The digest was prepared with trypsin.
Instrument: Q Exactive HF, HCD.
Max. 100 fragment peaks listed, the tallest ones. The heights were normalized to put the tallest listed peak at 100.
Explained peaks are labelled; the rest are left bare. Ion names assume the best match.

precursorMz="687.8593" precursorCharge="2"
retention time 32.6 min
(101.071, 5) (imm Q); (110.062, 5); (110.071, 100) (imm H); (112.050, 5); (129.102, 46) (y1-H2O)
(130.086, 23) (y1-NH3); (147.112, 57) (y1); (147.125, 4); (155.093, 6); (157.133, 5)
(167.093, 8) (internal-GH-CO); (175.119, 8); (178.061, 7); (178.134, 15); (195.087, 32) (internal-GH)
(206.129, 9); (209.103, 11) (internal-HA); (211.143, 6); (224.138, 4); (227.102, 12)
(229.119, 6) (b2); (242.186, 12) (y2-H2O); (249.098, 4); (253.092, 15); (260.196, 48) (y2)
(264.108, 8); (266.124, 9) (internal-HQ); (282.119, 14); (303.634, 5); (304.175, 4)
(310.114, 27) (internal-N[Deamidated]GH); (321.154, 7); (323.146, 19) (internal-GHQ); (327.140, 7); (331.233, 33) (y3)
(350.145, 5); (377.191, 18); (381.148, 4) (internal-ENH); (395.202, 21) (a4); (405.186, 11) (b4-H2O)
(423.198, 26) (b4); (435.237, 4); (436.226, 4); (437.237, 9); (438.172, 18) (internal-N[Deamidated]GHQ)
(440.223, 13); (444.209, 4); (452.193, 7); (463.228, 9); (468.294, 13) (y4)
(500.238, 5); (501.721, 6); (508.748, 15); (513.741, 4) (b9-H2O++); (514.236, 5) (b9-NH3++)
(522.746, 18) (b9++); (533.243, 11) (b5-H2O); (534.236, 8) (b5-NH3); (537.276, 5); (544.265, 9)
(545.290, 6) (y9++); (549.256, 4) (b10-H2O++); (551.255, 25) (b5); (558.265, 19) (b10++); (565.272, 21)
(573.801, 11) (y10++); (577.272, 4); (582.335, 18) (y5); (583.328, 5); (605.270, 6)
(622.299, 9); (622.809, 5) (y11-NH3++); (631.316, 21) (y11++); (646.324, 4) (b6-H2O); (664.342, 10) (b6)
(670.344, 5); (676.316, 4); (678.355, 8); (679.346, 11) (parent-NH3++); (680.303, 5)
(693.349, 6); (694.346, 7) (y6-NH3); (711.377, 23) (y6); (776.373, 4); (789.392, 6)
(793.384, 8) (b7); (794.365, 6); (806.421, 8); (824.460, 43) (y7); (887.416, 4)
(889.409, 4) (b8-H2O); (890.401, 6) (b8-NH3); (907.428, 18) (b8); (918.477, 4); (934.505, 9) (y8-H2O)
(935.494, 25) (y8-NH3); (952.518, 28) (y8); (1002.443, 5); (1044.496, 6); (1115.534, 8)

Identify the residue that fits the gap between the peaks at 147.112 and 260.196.
Gap: 113.084 | Match: leucine or isoleucine (L/I) | Residue mass: 113.084

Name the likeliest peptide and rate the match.
LN[Deamidated]GHQLENHALK (confidence 0.99)

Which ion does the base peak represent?
m/z 110.071 is due to imm H, that is, the immonium ion of histidine.